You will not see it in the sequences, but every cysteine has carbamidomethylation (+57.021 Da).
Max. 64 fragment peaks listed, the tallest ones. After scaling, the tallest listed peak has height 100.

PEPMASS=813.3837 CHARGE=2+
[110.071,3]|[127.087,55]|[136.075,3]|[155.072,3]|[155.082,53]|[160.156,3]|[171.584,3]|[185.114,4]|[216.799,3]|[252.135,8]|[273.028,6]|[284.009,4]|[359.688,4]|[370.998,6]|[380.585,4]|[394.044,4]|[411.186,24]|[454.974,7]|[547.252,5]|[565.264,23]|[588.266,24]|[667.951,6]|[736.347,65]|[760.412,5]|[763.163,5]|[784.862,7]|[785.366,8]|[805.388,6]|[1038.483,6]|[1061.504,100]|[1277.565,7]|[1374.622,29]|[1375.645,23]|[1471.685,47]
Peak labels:
588.266	y(5)
1061.504	y(9)
1277.565	y(11)
1374.622	y(12)
1471.685	y(13)
736.347	y(13)++
784.862	y(14)++
155.082	b(2)
252.135	b(3)
565.264	b(6)
1038.483	b(10)
547.252	b(6)-H2O
127.087	a(2)
411.186	int PPTD
136.075	immonium Y
785.366	y(14)++ iso1
Hits:
- GPPPTDPYGRPPPYD [90%]
Modifications: none
Theoretical neutral mass: 1624.7522 Da
Error: +0.4 ppm
Share of listed intensity explained: 82%

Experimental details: Organism of origin: Homo sapiens. Spectra were acquired by HCD fragmentation.